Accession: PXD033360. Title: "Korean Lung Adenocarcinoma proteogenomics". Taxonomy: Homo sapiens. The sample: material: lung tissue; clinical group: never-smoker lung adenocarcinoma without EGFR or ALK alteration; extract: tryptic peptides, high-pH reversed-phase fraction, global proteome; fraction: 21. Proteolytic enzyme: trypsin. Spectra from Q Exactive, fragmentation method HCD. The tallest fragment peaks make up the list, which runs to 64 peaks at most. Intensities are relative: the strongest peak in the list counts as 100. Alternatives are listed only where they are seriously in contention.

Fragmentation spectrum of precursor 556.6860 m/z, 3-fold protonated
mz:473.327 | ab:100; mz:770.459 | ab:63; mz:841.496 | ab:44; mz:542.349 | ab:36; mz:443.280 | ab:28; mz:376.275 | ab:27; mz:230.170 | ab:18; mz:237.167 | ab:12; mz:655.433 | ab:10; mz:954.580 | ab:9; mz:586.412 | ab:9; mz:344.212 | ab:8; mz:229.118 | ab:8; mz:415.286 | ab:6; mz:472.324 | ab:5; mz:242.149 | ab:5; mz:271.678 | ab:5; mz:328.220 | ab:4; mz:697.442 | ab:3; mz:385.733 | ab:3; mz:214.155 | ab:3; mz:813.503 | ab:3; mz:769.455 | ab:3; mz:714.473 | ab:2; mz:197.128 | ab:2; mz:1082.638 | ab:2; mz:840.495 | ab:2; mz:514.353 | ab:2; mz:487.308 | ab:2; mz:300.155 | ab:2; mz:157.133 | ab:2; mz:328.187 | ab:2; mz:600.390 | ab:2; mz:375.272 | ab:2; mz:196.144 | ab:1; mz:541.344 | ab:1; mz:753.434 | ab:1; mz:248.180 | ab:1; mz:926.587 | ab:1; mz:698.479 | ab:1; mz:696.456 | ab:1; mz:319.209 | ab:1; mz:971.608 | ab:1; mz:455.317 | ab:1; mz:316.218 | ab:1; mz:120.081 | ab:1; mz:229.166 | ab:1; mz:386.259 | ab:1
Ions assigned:
m/z 376.28: y1
m/z 473.33: y2
m/z 237.17: y2++
m/z 586.41: y3
m/z 714.47: y4
m/z 344.21: b1
m/z 443.28: b2
m/z 542.35: b3
m/z 655.43: b4
m/z 770.46: b5
m/z 841.50: b6
m/z 954.58: b7
m/z 1082.64: b8
m/z 455.32: y2-H2O
m/z 696.46: y4-H2O
m/z 697.44: y4-NH3
m/z 753.43: b5-NH3
m/z 316.22: a1
m/z 415.29: a2
m/z 514.35: a3
m/z 813.50: a6
m/z 926.59: a7
m/z 214.16: int. LQ-CO
m/z 229.12: int. LD
m/z 242.15: int. LQ
m/z 300.16: int. LDA
m/z 328.19: int. VLD
m/z 230.17: cleaved tag
Likeliest peptide: [TMT6plex]-NVVLDALQLPK[TMT6plex] (very high, 99%)
Elemental formula: C71[13C]8H136N16[15N]2O20 | Share of listed intensity explained: 91%